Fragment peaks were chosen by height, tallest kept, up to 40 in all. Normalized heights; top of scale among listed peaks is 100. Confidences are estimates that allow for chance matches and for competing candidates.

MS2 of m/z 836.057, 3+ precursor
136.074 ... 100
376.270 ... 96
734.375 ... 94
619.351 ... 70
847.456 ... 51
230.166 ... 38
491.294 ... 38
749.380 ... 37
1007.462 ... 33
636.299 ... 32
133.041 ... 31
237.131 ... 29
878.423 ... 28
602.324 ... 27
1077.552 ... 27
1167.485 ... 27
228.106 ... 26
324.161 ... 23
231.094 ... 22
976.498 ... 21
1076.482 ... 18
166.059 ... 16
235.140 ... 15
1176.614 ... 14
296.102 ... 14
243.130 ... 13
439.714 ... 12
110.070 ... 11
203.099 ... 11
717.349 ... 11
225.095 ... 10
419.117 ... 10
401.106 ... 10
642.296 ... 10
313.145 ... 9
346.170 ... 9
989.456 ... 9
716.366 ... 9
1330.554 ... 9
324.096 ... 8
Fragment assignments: y1 +K(+229.16) 376.270 | y2 +D 491.294 | y3 +Q 619.351 | y4 +D 734.375 | y5 +I 847.456 | y6 +E 976.498 | y7 +T 1077.552 | y8 +V 1176.614 | b2 +VH 237.131 | b3 +S 324.161 | b7 636.299 | b8 +L 749.380 | b9 +E 878.423 | b9++ 439.714 | b10 +E 1007.462 | b11 +C(+57.02) 1167.485 | b12 +Y 1330.554 | y3-NH3 602.324 | y4-H2O 716.366 | y4-NH3 717.349 | b10-H2O 989.456 | internal TE-CO 203.099 | internal HS 225.095 | internal TE 231.094 | internal LE 243.130 | internal C(+57.02)Y-CO 296.102 | internal PSGA 313.145 | internal C(+57.02)Y 324.096 | internal EEC(+57.02)-H2O 401.106 | internal EEC(+57.02) 419.117 | Imm-H 110.070 | Imm-C(cam) 133.041 | Imm-Y 136.074 | intact tag 230.166
Peptide call: VHSPSGALEEC(+57.02)YVTEIDQDK(+229.16)
ID confidence: 0.99
Not ruled out: n/a
Mods: carbamidomethylation on C11 and a TMT 6/10/11-plex tag on K20 | Formula: C104[13C]4H169N26[15N]O39S | Share of listed intensity explained: 91% | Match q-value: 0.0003 | Protein match: Filamin-A (Flna, Q8BTM8) | Position in protein: 2368-2387 | Species: Mus musculus

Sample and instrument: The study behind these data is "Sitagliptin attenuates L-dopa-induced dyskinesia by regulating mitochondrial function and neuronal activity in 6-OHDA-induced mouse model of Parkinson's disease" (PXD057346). The sample was taken from Mus musculus. The sample was digested using trypsin. Acquired on Orbitrap Exploris 240 with HCD.